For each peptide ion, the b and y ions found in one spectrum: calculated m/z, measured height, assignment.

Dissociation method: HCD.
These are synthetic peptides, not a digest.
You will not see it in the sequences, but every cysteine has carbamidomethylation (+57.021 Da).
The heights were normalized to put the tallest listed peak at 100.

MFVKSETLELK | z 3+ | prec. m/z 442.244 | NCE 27
147.11, 13 (y1)
251.67, 1 (y4(2+))
260.20, 28 (y2)
279.12, 10 (b2)
302.19, 1 (y5(2+))
361.68, 1 (b6(2+))
378.18, 1 (b3)
389.24, 5 (y3)
410.23, 1 (y7(2+))
412.20, 1 (b7(2+))
474.27, 47 (y8(2+))
502.32, 7 (y4)
523.81, 41 (y9(2+))
533.27, 1 (b9(2+))
597.34, 100 (y10(2+))
603.37, 9 (y5)
722.35, 1 (b6)
732.41, 5 (y6)
819.45, 41 (y7)
823.40, 2 (b7)
936.49, 1 (b8)
947.54, 19 (y8)
1046.61, 1 (y9)
1065.53, 1 (b9)

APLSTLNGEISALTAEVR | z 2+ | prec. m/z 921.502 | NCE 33
169.10, 42 (b2)
175.12, 13 (y1)
274.19, 28 (y2)
282.18, 25 (b3)
369.21, 18 (b4)
403.23, 8 (y3)
470.26, 9 (b5)
474.27, 12 (y4)
575.31, 24 (y5)
583.34, 10 (b6)
688.40, 19 (y6)
697.39, 9 (b7)
737.40, 3 (y14(2+))
754.41, 4 (b8)
759.44, 23 (y7)
846.47, 69 (y8)
883.45, 7 (b9)
885.98, 11 (y17(2+))
959.55, 53 (y9)
996.54, 3 (b10)
1083.57, 1 (b11)
1088.59, 20 (y10)
1145.62, 76 (y11)
1259.66, 100 (y12)
1372.74, 41 (y13)
1473.79, 26 (y14)
1560.82, 24 (y15)
1673.91, 8 (y16)

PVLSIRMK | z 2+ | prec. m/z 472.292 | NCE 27
147.11, 11 (y1)
197.13, 44 (b2)
278.15, 1 (y2)
310.21, 8 (b3)
374.23, 4 (y6(2+))
397.24, 2 (b4)
399.24, 1 (b7(2+))
423.77, 6 (y7(2+))
434.25, 3 (y3)
547.34, 6 (y4)
634.37, 34 (y5)
666.43, 2 (b6)
747.45, 100 (y6)
846.52, 18 (y7)

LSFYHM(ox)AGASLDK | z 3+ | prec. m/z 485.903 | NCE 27
147.11, 17 (y1)
201.12, 23 (b2)
262.14, 4 (y2)
462.26, 10 (y4)
473.23, 27 (y9(2+))
554.76, 17 (y10(2+))
590.31, 6 (y6)
628.29, 53 (y11(2+))
661.35, 6 (y7)
671.81, 100 (y12(2+))
808.39, 8 (y8)

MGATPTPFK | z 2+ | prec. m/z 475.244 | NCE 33
147.11, 22 (y1)
189.07, 50 (b2)
260.11, 30 (b3)
294.18, 10 (y2)
295.17, 7 (y5(2+))
361.15, 4 (b4)
391.23, 100 (y3)
492.28, 11 (y4)
589.33, 53 (y5)
690.38, 26 (y6)
761.42, 15 (y7)
818.44, 86 (y8)

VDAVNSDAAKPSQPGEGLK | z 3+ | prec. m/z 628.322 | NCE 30
147.11, 22 (y1)
159.11, 2 (y3(2+))
215.10, 57 (b2)
286.14, 68 (b3)
300.67, 3 (y6(2+))
317.22, 8 (y3)
385.21, 8 (b4)
456.74, 6 (y9(2+))
520.79, 6 (y10(2+))
556.31, 3 (y11(2+))
591.83, 12 (y12(2+))
600.34, 22 (y6)
649.34, 11 (y13(2+))
692.86, 27 (y14(2+))
749.88, 100 (y15(2+))
799.41, 33 (y16(2+))
834.93, 59 (y17(2+))
892.44, 50 (y18(2+))
912.48, 57 (y9)
1040.57, 7 (y10)
1111.61, 3 (y11)
1182.65, 2 (y12)

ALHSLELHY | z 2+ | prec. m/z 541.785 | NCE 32
182.08, 24 (y1)
185.13, 5 (b2)
319.14, 52 (y2)
322.19, 36 (b3)
409.22, 10 (b4)
432.22, 16 (y3)
449.72, 100 (y7(2+))
451.25, 13 (b8(2+))
506.27, 6 (y8(2+))
522.30, 5 (b5)
561.27, 6 (y4)
651.35, 30 (b6)
674.35, 15 (y5)
761.38, 59 (y6)
764.43, 27 (b7)
898.44, 27 (y7)

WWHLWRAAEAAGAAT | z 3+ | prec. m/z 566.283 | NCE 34
120.07, 100 (y1)
191.10, 21 (y2)
373.17, 12 (b2)
510.22, 30 (b3)
518.77, 6 (b7(2+))
554.29, 13 (b8(2+))
618.81, 36 (b9(2+))
623.31, 9 (b4)
654.33, 44 (b10(2+))
689.84, 22 (b11(2+))
718.35, 60 (b12(2+))
753.87, 9 (b13(2+))
965.49, 6 (b6)
1236.61, 6 (b9)
1307.64, 4 (b10)
1435.70, 6 (b12)

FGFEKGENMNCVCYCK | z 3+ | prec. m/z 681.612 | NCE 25
147.11, 17 (y1)
205.10, 12 (b2)
307.14, 13 (y2)
445.17, 19 (y6(2+))
470.21, 21 (y3)
502.19, 11 (y7(2+))
630.24, 100 (y4)
729.31, 50 (y5)
795.37, 15 (b7)
846.34, 19 (y13(2+))
889.34, 50 (y6)
909.41, 56 (b8)
919.87, 21 (y14(2+))
948.38, 24 (y15(2+))
948.86, 14 (b15(2+))
1003.38, 20 (y7)

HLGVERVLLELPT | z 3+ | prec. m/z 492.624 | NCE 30
120.07, 1 (y1)
217.12, 69 (y2)
251.15, 25 (b2)
308.17, 1 (b3)
330.20, 2 (y3)
346.70, 2 (b6(2+))
396.23, 2 (b7(2+))
407.24, 1 (b4)
452.77, 10 (b8(2+))
509.31, 15 (b9(2+))
536.28, 1 (b5)
573.84, 100 (b10(2+))
630.38, 30 (b11(2+))
791.45, 1 (b7)
904.54, 2 (b8)
1017.62, 2 (b9)
1146.66, 15 (b10)

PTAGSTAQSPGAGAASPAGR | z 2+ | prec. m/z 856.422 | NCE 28
175.12, 2 (y1)
199.11, 6 (b2)
232.14, 4 (y2)
270.14, 7 (b3)
327.17, 9 (b4)
400.23, 25 (y4)
414.20, 10 (b5)
487.26, 16 (y5)
515.25, 6 (b6)
558.30, 11 (y6)
586.28, 10 (b7)
629.34, 5 (y7)
686.36, 16 (y8)
714.34, 23 (b8)
757.37, 14 (y18(2+))
801.37, 23 (b9)
807.90, 3 (y19(2+))
814.42, 6 (y10)
911.47, 100 (y11)
998.50, 53 (y12)
1126.56, 27 (y13)
1197.60, 20 (y14)
1225.58, 5 (b15)
1298.64, 15 (y15)
1312.61, 7 (b16)
1385.68, 6 (y16)
1442.70, 10 (y17)
1513.74, 5 (y18)